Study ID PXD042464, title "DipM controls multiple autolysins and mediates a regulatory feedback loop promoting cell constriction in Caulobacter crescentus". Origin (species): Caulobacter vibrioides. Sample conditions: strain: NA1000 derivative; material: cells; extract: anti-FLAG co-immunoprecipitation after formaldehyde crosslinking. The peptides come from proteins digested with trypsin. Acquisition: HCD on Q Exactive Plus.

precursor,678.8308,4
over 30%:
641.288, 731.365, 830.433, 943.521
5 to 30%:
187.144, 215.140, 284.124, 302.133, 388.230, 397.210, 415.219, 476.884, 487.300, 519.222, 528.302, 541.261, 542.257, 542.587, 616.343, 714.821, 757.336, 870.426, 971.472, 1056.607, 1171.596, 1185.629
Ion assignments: y3 397.210, y5 541.261, y7 757.336, y8 870.426, y9 971.472, y11 1171.596, b4 519.222, b10^2+ 641.288, b11^2+ 714.821, b11^3+ 476.884
First choice: M(+15.99)KQDIHPDYHFITVTLTDGSSYK, strong
Monoisotopic mass: 2711.2901 Da; Share of listed intensity explained: 27%; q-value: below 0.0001; From protein: Large ribosomal subunit protein bL31 (rpmE, B8H4M5); Order not fixed by the main ion series: M1-D4, I5-H10, T13-V14, T17-D18, G19-S20, S21-K23
Another precursor seems to contribute: ATELLVDEVAAAR, charge 2, m/z 679.37; its peaks: b3 302.133, y4 388.230, b4 415.219, y5 487.300, b5 528.302, y6 616.343, y7 731.365, y8 830.433, y9 943.521, y10 1056.607